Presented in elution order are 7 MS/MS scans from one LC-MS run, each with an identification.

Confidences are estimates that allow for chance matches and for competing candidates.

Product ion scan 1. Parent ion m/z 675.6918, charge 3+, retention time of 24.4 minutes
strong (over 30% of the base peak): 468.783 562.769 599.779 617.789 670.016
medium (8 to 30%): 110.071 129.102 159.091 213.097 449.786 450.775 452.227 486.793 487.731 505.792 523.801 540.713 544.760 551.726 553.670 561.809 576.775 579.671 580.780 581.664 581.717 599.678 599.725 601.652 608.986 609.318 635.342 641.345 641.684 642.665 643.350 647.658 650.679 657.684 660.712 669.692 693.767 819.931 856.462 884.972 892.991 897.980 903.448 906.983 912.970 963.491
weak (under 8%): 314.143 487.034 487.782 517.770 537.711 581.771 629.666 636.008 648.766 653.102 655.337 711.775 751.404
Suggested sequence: VTWHKRGGSLPARHQTHG [90%]
Peak identities: y2 213.097, y3 314.143, y8 903.448, y8^2 452.227, y14^2 751.404, y15^2 819.931, y16^2 912.970, y16^3 608.986, y17^2 963.491, y17^3 642.665, b10^2 561.809, b15^2 856.462, b16^2 906.983, b16-H2O^2 897.980, precursor-NH3^3 670.016, immonium H 110.071, immonium W 159.091, y16^3 isotope 609.318

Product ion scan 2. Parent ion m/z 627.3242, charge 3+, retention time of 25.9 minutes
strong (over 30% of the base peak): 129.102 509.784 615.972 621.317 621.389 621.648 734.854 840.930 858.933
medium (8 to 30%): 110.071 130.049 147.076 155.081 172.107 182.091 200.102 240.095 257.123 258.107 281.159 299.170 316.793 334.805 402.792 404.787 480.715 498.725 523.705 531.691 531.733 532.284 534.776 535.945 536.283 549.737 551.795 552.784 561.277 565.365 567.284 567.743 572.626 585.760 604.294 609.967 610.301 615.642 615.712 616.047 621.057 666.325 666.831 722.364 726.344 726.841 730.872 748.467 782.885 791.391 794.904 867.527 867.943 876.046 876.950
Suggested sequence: QAVLHMEQRKQQQQQ [90%]
Peak identities: y1 147.076, y8^2 536.283, y10^2 666.325, y11^2 734.854, y12^2 791.391, y13^2 840.930, b2 200.102, b3 299.170, y1-NH3 130.049, y2-H2O 257.123, y2-NH3 258.107, y11-NH3^2 726.344, y12-NH3^2 782.885, b2-H2O 182.091, b3-H2O 281.159, b5-NH3 532.284, b12-NH3^2 730.872, b13-NH3^2 794.904, b14-NH3^2 858.933, a2 172.107, precursor-H2O^3 621.317, precursor-NH3^3 621.648, immonium H 110.071, y10^2 isotope 666.831, y11-NH3^2 isotope 726.841

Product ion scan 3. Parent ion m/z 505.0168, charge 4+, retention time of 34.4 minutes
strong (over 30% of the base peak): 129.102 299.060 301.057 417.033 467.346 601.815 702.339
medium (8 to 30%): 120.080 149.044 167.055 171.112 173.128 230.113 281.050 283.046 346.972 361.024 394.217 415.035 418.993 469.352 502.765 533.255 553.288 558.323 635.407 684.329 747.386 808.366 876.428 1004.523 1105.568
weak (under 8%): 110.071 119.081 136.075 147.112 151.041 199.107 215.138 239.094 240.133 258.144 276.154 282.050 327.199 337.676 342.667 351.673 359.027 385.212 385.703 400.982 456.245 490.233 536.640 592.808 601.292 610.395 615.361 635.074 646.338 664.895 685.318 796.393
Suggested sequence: TQEKNTLPTKETIEQEK [99%]
Peak identities: y1 147.112, y2 276.154, y4 533.255, y5 646.338, y6 747.386, y7 876.428, y8 1004.523, y8^2 502.765, y9 1105.568, y9^2 553.288, y10^2 601.815, b2 230.113, b5 601.292, b6 702.339, b6^2 351.673, y1-H2O 129.102, y2-H2O 258.144, y10-H2O^2 592.808, b6-H2O 684.329, b6-NH3 685.318, b6-H2O^2 342.667, int(PTK) 327.199, int(PTKE) 456.245

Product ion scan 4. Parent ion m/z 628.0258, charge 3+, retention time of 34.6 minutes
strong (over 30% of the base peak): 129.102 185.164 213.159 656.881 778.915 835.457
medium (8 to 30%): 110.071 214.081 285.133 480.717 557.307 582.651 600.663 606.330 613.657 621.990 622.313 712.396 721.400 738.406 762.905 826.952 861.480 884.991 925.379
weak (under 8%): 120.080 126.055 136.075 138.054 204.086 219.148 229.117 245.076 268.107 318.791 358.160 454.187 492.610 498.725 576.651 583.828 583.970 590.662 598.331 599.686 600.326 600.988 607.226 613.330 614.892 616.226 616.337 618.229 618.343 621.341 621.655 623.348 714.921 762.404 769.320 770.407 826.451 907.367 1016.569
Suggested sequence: LVIDEPAKEKNEKGALK [90%]
Peak identities: y9 1016.569, y12^2 656.881, y13^2 721.400, y14^2 778.915, y15^2 835.457, y15^3 557.307, y16^2 884.991, b2 213.159, b7 738.406, y1-H2O 129.102, y13-H2O^2 712.396, y14-NH3^2 770.407, y15-H2O^2 826.451, a2 185.164, int(ID) 229.117, int(DE) 245.076, int(IDE) 358.160, y15-H2O^2 isotope 826.952

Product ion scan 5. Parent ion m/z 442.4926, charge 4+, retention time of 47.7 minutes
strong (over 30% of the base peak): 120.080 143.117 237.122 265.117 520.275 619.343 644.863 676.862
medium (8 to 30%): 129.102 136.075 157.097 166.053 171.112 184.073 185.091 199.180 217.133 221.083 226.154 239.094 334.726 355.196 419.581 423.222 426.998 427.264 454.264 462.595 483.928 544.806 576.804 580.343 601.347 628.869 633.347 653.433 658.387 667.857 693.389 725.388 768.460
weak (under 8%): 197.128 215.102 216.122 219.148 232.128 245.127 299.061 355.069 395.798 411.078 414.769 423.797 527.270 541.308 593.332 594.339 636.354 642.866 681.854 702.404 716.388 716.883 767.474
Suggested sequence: AVFPSIVGRPRHQGVM[Oxidation] [99%]
Peak identities: y1 166.053, y2 265.117, y9^2 527.270, y10^2 576.804, y11^2 633.347, y12^2 676.862, y13^2 725.388, y13^3 483.928, b2 171.112, y10-CH4SO^2 544.806, y11-CH4SO^2 601.347, y12-CH4SO^2 644.863, y12-H2O^2 667.857, y13-CH4SO^2 693.389, y13-H2O^2 716.388, a2 143.117, int(PSIVG) 454.264, immonium F 120.080, y13-H2O^2 isotope 716.883

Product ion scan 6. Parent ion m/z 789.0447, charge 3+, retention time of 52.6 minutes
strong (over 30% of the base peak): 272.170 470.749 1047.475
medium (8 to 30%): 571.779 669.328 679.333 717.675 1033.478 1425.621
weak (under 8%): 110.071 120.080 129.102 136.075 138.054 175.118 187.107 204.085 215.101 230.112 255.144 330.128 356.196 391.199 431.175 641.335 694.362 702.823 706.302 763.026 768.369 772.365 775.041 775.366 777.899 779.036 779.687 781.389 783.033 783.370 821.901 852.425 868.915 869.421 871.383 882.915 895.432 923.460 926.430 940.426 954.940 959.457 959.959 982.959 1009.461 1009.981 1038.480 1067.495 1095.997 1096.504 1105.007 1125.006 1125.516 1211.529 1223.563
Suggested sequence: VDDTQFVRFDSDAASPRGEPR [99%]
Peak identities: y1 175.118, y2 272.170, y6^2 356.196, y9^2 470.749, y11^2 571.779, y13^2 702.823, y18^3 679.333, y19^3 717.675, b2 215.101, b3 330.128, b4 431.175, b6 706.302, b10 1223.563, b12 1425.621, b18^2 982.959, b19^2 1047.475, b20^2 1095.997, y2-NH3 255.144, y6-NH3 694.362, y7-NH3 781.389, y7-NH3^2 391.199, y8-NH3 852.425, y9-NH3 923.460, y11-NH3 1125.516, y14-NH3^2 772.365, y15-NH3^2 821.901, y16-NH3^2 895.432, y17-NH3^2 959.457, y18-NH3^2 1009.981, y19-NH3^2 1067.495, y20-NH3^2 1125.006, a2 187.107, precursor-H2O^3 783.033, precursor-NH3^3 783.370, int(TQ) 230.112, immonium F 120.080, y17-NH3^2 isotope 959.959, b20^2 isotope 1096.504

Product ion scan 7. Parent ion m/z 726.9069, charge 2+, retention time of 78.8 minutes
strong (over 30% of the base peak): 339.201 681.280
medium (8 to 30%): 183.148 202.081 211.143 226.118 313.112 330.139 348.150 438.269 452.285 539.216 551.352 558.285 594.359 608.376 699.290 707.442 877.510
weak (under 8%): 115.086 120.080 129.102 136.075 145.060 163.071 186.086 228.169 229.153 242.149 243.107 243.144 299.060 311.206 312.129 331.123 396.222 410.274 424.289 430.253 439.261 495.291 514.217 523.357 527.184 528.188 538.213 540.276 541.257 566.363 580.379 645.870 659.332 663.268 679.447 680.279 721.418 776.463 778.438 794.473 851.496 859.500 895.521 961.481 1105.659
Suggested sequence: LPQLVGVSTPLQGGS [99%]
Peak identities: y2 163.071, y4 348.150, y6 558.285, y7 659.332, b2 211.143, b3 339.201, b4 452.285, b5 551.352, b6 608.376, b7 707.442, b8 794.473, b9 895.521, b11 1105.659, y2-H2O 145.060, y3-H2O 202.081, y4-H2O 330.139, y4-NH3 331.123, y6-H2O 540.276, y6-NH3 541.257, b8-H2O 776.463, b9-H2O 877.510, a2 183.148, a3 311.206, a4 424.289, a5 523.357, a6 580.379, a7 679.447, int(QG) 186.086, int(PQ) 226.118, int(QL) 242.149, int(QGG) 243.107, int(PLQG) 396.222, int(PQLV) 438.269, int(PQLVG) 495.291, int(PQLVGV) 594.359

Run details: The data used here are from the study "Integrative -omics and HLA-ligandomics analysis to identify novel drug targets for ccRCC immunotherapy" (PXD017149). Derived from Homo sapiens. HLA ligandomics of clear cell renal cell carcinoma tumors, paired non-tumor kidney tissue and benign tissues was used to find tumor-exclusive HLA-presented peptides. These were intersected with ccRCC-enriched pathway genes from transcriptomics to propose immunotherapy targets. Experimental condition: material: tumor tissue; clinical group: clear cell renal cell carcinoma; extract: HLA class II peptides (Tü39 and L243 immunoprecipitation). A protease was not used on the sample before the peptides were measured. For these measurements the instrument was LTQ Orbitrap and fragmentation was done by HCD.